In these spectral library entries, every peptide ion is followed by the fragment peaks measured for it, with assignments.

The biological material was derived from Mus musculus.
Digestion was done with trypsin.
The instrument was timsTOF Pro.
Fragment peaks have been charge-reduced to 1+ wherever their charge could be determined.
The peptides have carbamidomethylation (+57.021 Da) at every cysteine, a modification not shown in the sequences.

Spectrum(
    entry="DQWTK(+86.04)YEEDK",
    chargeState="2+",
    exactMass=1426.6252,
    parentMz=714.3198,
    data={244.09: (12, "b2"), 391.18: (13, "y3"), 430.17: (35, "b3"), 442.20: 15, 520.23: (30, "y4"), 541.27: 23, 584.26: (17, "y8-NH3++"), 594.28: 41, 625.32: 10, 657.31: 13, 658.82: 10, 683.29: (105, "y5"), 687.30: 12, 698.35: 21, 727.34: (20, "b5-H2O"), 745.36: (12, "b5"), 747.38: 16, 879.41: (12, "y6-H2O"), 892.41: 11, 894.46: 57, 897.42: (127, "y6"), 908.41: (21, "b6"), 966.45: 11, 993.53: 29, 998.46: (191, "y7"), 1121.58: 17, 1165.54: 13, 1184.55: (206, "y8"), 1187.55: 20, 1189.55: 37, 1191.57: 35, 1304.58: 16, 1392.60: 83, 1409.62: 116, 1413.63: 34, 1416.69: 41, 1427.63: (183, "precursor"), 1429.72: 999}
)
Assignment confidence: 0.90

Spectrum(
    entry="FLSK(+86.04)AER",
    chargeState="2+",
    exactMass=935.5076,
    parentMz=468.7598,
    data={233.16: (57, "a2"), 261.16: (52, "b2"), 304.16: (16, "y2"), 348.19: (17, "b3"), 375.20: (35, "y3"), 395.22: (14, "y6++"), 395.73: 18, 459.23: 11, 544.31: (14, "b4-H2O"), 589.33: (58, "y4"), 658.35: (32, "y5-H2O"), 668.35: 19, 676.36: (999, "y5"), 690.39: 11, 694.37: 14, 771.44: (12, "y6-H2O"), 781.42: 37, 789.44: (117, "y6"), 833.42: 12, 918.50: 128, 936.51: (755, "precursor"), 1179.65: 21}
)
Assignment confidence: 0.90

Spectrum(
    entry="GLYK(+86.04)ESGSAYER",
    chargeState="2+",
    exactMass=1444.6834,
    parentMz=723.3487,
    data={333.18: 11, 334.17: 23, 414.17: 15, 417.18: 17, 455.24: 12, 467.23: (58, "y3"), 544.29: 11, 548.26: (16, "y9-NH3++"), 556.77: (45, "y9++"), 589.33: 11, 594.79: 11, 595.75: 10, 606.78: 11, 629.28: (11, "y10-H2O++"), 630.30: 22, 640.31: 34, 649.35: (19, "a5"), 659.34: (17, "b5-H2O"), 667.30: 14, 677.35: (148, "b5"), 682.31: (107, "y6"), 711.91: 19, 714.78: 13, 715.36: 25, 764.39: (50, "b6"), 769.34: (83, "y7"), 770.35: 88, 819.35: 17, 898.39: (398, "y8"), 908.44: (16, "b8"), 979.46: (16, "b9"), 1112.52: (57, "y9"), 1114.54: 10, 1275.58: (182, "y10"), 1388.66: (32, "y11"), 1411.68: 41, 1427.68: 72, 1445.70: (999, "precursor")}
)
Assignment confidence: 0.90

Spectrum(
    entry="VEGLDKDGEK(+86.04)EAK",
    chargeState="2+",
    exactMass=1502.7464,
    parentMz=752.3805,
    data={200.14: (37, "y2-H2O"), 259.11: 35, 324.14: 24, 326.17: 79, 329.19: (30, "y3-H2O"), 358.22: 26, 371.23: 27, 397.21: 34, 413.59: 25, 415.18: (46, "internal EGLD"), 505.27: 33, 514.25: (34, "b5"), 534.26: 27, 543.31: (41, "y4-H2O"), 561.33: (71, "y4"), 562.25: 24, 572.27: 32, 590.25: 29, 609.81: (33, "y10++"), 615.34: 28, 624.33: (40, "b6-H2O"), 640.30: 32, 642.34: (184, "b6"), 646.82: 36, 648.31: 41, 672.35: (72, "y5-H2O"), 685.34: 42, 694.84: 42, 707.39: 108, 708.39: 148, 730.93: 49, 747.39: (397, "y6"), 754.03: 54, 755.19: 47, 759.35: 40, 818.32: 28, 839.76: 33, 844.40: (46, "y7-H2O"), 862.42: (222, "y7"), 881.09: 27, 943.43: (54, "b9"), 944.45: 54, 990.51: (275, "y8"), 1058.52: 38, 1104.57: 29, 1105.53: (123, "y9"), 1106.54: (125, "y9 iso1"), 1157.57: (36, "b10"), 1178.55: 27, 1193.60: 26, 1257.62: (24, "y11-H2O"), 1275.62: 24, 1275.64: (999, "y11"), 1275.65: 58, 1286.61: (84, "b11"), 1358.65: 72, 1360.64: 27, 1404.68: (393, "y12"), 1485.74: 482, 1504.99: 65, 1511.29: 30, 1513.95: 39, 1518.44: 34, 1519.69: 30}
)
Assignment confidence: 0.90